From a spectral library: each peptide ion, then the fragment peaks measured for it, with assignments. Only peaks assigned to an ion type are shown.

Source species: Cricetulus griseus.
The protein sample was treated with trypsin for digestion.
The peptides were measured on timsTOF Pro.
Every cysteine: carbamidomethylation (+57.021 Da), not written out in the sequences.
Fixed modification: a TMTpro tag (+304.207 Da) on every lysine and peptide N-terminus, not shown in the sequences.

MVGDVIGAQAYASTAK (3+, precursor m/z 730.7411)
136.077=504 Imm-Y;
171.111=69 int. IG;
173.092=31 int. TA;
436.254=48 b1;
451.318=141 y1;
522.355=190 y2;
535.321=61 b2;
592.349=27 b3;
605.396=38 y3-H2O;
623.399=188 y3;
707.368=583 b4;
710.433=430 y4;
763.460=31 y5-H2O;
781.474=220 y5;
806.438=999 b5;
919.519=431 b6;
944.536=158 y6;
976.545=154 b7;
1019.578=33 a8;
1047.581=219 b8;
1228.666=27 b10-H2O
Confidence: secure, 99%

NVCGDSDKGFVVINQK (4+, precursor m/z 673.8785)
120.081=840 Imm-F;
305.214=125 tag ion;
419.257=272 b1;
451.321=238 y1;
490.329=147 a2;
518.324=390 b2;
562.349=52 y2-NH3;
579.374=159 y2;
605.354=51 int. DKG;
637.396=63 int. KGF;
676.390=111 y3-NH3;
678.357=184 b3;
693.416=519 y3;
735.375=117 b4;
789.471=72 y4-NH3;
806.497=161 y4;
850.406=188 b5;
1052.464=98 b7;
1484.766=259 b8;
1513.785=67 a9;
1523.775=68 b9-H2O;
1541.784=999 b9;
1660.856=433 a10;
1688.850=670 b10;
1759.932=172 a11;
1787.924=305 b11;
1858.995=63 a12;
1886.997=114 b12
Confidence: secure, 99%

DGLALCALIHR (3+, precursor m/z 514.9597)
110.072=999 Imm-H;
295.152=95 y2-NH3;
305.216=147 tag ion;
420.238=154 b1;
477.264=423 b2;
562.350=239 a3;
590.352=411 b3;
592.352=49 y5-NH3;
609.380=77 y5;
661.378=381 b4;
769.414=138 y6;
882.498=51 y7
Confidence: secure, 99%